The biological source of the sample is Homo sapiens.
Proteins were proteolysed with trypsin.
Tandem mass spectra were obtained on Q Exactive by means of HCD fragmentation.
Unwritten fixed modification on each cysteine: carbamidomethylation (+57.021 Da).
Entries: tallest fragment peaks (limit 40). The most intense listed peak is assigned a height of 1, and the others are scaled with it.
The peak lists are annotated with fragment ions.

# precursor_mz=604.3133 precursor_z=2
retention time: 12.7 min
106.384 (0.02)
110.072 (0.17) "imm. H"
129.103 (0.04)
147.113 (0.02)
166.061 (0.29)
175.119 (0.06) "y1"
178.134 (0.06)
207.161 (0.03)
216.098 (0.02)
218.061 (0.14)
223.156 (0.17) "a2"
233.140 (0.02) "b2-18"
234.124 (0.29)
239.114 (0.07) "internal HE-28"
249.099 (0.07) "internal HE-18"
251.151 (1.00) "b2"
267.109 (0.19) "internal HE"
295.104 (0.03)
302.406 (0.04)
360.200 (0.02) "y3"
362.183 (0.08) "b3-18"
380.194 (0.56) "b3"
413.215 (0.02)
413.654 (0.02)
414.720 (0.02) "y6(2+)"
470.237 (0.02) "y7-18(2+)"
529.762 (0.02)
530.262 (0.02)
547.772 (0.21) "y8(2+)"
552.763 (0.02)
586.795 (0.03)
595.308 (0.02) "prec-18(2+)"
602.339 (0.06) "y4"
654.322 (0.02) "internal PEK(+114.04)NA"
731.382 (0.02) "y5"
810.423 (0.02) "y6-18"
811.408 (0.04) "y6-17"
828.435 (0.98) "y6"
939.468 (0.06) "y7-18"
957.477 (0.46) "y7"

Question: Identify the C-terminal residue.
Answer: That is arginine (R).

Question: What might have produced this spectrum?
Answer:
1) LHEPEK(+114.04)NAR (0.99)